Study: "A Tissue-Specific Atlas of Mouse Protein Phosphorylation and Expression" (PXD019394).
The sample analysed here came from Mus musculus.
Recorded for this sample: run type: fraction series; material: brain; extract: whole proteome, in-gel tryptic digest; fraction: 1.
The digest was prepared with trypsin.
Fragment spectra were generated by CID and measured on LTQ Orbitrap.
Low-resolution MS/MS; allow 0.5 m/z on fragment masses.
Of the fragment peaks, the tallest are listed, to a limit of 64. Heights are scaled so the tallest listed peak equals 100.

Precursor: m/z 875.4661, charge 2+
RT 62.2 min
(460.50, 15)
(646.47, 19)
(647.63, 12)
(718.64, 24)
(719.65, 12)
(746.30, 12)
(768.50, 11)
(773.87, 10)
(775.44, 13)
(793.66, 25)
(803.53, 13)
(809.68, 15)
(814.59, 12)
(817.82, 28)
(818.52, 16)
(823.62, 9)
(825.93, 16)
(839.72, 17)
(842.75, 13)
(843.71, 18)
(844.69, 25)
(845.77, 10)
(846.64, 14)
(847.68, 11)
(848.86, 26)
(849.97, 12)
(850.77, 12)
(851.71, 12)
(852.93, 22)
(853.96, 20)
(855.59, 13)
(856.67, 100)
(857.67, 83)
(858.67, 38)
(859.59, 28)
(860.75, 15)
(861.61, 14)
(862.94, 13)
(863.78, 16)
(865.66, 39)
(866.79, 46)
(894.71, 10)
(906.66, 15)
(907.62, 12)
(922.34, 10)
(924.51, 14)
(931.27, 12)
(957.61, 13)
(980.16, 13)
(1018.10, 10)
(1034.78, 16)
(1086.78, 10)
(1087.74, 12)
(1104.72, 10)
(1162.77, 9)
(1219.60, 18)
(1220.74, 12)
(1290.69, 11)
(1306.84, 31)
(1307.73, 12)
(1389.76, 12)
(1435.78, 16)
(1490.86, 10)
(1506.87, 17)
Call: DKAESGQQLFSVVTLK, 90%
PTMs: none
Molecular formula: C77H128N20O26
Calculated mass: 1748.9309 Da
Precursor mass error: -7.5 ppm
Matched intensity: 28%
Bonds covered: 12 of 15
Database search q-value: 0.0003
From protein: Protocadherin Fat 3 (Fat3, Q8BNA6)
Protein's organism: Mus musculus
Annotated peaks:
460.50,y4
646.47,y6
793.66,y7
906.66,y8
1034.78,y9
1162.77,y10
1219.60,y11
1306.84,y12
1435.78,y13
718.64,y13^2
1506.87,y14
957.61,b9
1104.72,b10
1290.69,b12
1389.76,b13
1490.86,b14
866.79,precursor-H2O^2
1220.74,y11+i
1307.73,y12+i